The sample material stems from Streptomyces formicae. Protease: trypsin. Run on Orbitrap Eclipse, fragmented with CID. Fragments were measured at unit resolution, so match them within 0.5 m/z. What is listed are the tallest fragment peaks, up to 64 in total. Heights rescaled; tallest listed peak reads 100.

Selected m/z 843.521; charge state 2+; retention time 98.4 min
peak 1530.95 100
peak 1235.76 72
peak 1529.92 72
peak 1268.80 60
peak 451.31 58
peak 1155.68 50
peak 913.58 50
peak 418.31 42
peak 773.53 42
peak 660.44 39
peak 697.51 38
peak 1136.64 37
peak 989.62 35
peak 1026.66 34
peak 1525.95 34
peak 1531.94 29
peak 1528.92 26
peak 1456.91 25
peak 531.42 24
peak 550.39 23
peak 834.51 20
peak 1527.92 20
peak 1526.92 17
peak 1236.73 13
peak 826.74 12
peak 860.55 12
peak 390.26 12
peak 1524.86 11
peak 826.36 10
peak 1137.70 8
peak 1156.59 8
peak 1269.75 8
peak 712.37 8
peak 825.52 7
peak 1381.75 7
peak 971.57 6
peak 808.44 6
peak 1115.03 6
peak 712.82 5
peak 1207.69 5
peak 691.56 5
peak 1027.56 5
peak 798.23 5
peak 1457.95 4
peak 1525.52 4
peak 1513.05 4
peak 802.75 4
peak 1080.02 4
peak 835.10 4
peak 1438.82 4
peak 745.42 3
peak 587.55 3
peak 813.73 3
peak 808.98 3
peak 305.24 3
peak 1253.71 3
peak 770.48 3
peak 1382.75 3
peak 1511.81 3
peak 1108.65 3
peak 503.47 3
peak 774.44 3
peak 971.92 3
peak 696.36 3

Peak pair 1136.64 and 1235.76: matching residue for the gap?
The step is 99.12; valine (V) has residue mass 99.07 and matches it.

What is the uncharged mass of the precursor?
Multiplying (m/z − 1.00728) by 2 gives a neutral mass of 1685.027 Da.

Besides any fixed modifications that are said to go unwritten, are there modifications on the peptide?
Yes: a TMTpro tag on the N-terminus and a TMTpro tag on K9.

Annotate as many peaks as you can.
451.31: y1, 550.39: y2, 697.51: y3, 826.36: y4, 913.58: y5, 1026.66: y6, 1155.68: y7, 1268.80: y8, 418.31: b1, 531.42: b2, 660.44: b3, 773.53: b4, 860.55: b5, 989.62: b6, 1136.64: b7, 1235.76: b8, 808.44: y4-H2O, 971.57: b6-H2O, 390.26: a1, 503.47: a2, 1108.65: a7, 1207.69: a8, 834.51: p-H2O²⁺, 774.44: b4 13C, 1027.56: y6 13C, 1156.59: y7 13C, 1236.73: b8 13C, 1269.75: y8 13C

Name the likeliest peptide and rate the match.
[TMTpro]-LIELSEFVK[TMTpro] (0.99)

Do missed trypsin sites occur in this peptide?
It has none.